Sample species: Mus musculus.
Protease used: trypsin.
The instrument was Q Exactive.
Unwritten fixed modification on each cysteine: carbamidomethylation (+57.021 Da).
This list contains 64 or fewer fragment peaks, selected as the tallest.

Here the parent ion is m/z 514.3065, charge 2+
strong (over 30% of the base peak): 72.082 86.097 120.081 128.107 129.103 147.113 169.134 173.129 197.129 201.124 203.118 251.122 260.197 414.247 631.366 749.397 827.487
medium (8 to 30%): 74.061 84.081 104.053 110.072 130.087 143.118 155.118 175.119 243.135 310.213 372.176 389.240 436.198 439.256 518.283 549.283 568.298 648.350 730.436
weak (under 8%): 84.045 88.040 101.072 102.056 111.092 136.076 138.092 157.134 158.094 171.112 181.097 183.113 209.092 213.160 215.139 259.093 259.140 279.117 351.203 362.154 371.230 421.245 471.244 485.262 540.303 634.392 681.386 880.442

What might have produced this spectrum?
VTPVLEEIK, almost certain, 99%

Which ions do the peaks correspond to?
imm(V) = 72.082, imm(T) = 74.061, imm(E-H2O) = 84.045, imm(K-NH3) = 84.081, imm(L/I) = 86.097, imm(E) = 102.056, y1-H2O = 129.103, y1-NH3 = 130.087, y1 = 147.113, internal-PV-CO = 169.134, a2 = 173.129, b2-H2O = 183.113, internal-PV = 197.129, b2 = 201.124, internal-VL = 213.160, internal-LE-CO = 215.139, internal-LE = 243.135, internal-EE = 259.093, y2 = 260.197, internal-PVL = 310.213, y3-H2O = 371.230, internal-LEE = 372.176, y3 = 389.240, y7 2+ = 414.247, internal-PVLE = 439.256, internal-VLEE = 471.244, internal-LEEI = 485.262, y4 = 518.283, internal-PVLEE = 568.298, y5 = 631.366, internal-PVLEEI = 681.386, y6 = 730.436, y7 = 827.487

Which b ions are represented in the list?
b2.

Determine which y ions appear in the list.
y1, y2, y3, y4, y5, y6 and y7.